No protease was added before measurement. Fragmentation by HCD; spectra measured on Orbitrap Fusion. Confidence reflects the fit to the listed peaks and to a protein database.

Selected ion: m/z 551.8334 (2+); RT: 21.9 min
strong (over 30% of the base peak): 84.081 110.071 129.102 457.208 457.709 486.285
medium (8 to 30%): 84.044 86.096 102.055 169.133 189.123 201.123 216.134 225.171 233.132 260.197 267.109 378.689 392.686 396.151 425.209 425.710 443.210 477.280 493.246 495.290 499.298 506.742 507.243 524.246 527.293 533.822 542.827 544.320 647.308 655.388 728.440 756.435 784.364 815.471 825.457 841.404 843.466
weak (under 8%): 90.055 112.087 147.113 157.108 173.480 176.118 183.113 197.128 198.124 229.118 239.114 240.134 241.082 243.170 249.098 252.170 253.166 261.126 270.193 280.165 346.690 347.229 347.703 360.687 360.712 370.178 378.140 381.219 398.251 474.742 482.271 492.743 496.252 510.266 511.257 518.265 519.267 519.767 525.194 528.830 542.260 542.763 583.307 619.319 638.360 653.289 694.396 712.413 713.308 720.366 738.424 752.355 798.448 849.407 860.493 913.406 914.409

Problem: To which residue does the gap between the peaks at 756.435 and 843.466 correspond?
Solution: The spacing of 87.031 matches serine (S), whose residue mass is 87.032.

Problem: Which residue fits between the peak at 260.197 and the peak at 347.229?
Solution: It works out to 87.032, which fits serine (S) (residue mass 87.032).

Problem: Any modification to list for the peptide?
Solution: Modifications to report: none.

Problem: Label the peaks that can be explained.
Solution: 260.197 y2+, 347.229 y3+, 270.193 b2+, 398.251 b3+, 527.293 b4+, 655.388 b5+, 756.435 b6+, 843.466 b7+, 486.285 b8++, 243.170 y2-NH3+, 253.166 b2-NH3+, 510.266 b4-NH3+, 638.360 b5-NH3+, 738.424 b6-H2O+, 825.457 b7-H2O+, 477.280 b8-H2O++, 499.298 a4+, 728.440 a6+, 815.471 a7+, 542.827 precursor-H2O++, 84.044 immonium E-H2O, 84.081 immonium K-NH3, 86.096 immonium L/I, 102.055 immonium E, 112.087 immonium R-NH3

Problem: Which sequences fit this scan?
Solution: RLQEKTSKL
Match confidence: high
Likely also present: M[+15.9949]LKEEHEVA, 2+, precursor 551.27. Ions: 90.055 y1+, 189.123 y2+, 261.126 b2+, 518.265 b4+, 647.308 b5+, 713.308 y6+, 784.364 b6+, 841.404 y7+, 913.406 b7+